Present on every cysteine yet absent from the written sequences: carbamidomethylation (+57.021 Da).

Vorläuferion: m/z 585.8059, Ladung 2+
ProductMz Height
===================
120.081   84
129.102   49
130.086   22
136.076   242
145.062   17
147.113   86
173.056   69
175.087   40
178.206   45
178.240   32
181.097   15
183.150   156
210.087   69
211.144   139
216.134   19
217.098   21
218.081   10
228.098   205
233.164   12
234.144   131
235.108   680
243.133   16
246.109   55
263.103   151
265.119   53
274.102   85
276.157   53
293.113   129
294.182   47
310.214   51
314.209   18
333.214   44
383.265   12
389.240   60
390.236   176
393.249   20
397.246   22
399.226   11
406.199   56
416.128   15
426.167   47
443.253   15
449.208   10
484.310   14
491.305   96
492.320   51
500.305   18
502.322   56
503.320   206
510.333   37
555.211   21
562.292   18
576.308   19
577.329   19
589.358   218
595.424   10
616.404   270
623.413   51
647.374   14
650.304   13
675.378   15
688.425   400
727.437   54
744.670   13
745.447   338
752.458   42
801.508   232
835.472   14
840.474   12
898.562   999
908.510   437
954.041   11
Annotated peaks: 147.113 [y1 +K]; 234.144 [y2 +S]; 333.214 [y3 +V]; 390.236 [y4 +G]; 503.320 [y5 +L]; 616.404 [y6 +I]; 745.447 [y7 +E]; 908.510 [y8 +Y]; 263.103 [b2 +DF]; 426.167 [b3 +Y]; 555.211 [b4 +E]; 129.102 [y1-H2O]; 130.086 [y1-NH3]; 216.134 [y2-H2O]; 727.437 [y7-H2O]; 235.108 [a2]; 243.133 [int(EI)]; 265.119 [int(YE-CO)]; 293.113 [int(YE)]; 383.265 [int(ILGV)]; 406.199 [int(YEI)]; 120.081 [imm. F]; 136.076 [imm. Y]
Peptide: DFYEILGVSK
Conf.: 0.99
Other possibilities: none
Mods: none
Elemental formula: C55H83N11O17
Monoisotopic mass: 1169.5968 Da
Precursor error: +0.3 ppm
Bond coverage: 8 of 9
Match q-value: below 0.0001

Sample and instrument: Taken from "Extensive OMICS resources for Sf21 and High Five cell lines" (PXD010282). The study's record names Spodoptera frugiperda and Trichoplusia ni. Conditions of this sample: strain: High Five; material: cells; extract: tryptic peptides, high pH reversed-phase prefractionated; method: MaxQuant Andromeda peak list, HCD FTMS. The protease used was trypsin. Charge deconvolution was applied to those fragments whose charge was readable.